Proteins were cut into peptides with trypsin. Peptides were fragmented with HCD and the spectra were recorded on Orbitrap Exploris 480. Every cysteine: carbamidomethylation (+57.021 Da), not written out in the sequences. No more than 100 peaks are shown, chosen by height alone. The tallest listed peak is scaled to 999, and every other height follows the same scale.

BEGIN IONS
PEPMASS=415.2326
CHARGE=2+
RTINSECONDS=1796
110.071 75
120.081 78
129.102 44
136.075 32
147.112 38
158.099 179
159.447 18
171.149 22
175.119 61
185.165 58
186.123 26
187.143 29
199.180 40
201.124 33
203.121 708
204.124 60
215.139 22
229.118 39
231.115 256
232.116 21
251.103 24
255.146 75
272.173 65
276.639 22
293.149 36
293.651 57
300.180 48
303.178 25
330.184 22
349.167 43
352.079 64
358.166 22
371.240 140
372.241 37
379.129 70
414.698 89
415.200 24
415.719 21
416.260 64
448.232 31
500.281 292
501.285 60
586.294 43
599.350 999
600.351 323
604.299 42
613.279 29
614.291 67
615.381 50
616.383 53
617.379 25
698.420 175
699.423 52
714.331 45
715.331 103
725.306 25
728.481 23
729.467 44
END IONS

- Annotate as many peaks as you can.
  - y1, 175.119
- internal VE-CO, 201.124
- a2, 203.121
- a2+i, 204.124
- internal VE, 229.118
- b2, 231.115
- b2+i, 232.116
- y2-NH3, 255.146
- y2, 272.173
- y5(2+), 300.180
- b3, 330.184
- y3, 371.240
- y3+i, 372.241
- y4, 500.281
- y4+i, 501.285
- y5, 599.350
- y5+i, 600.351
- y6, 698.420
- y6+i, 699.423

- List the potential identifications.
  1) MVVEVPR [99%]

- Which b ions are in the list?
  b2 and b3.

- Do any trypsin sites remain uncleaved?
  Zero.

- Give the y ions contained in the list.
  y1, y2, y3, y4, y5 and y6.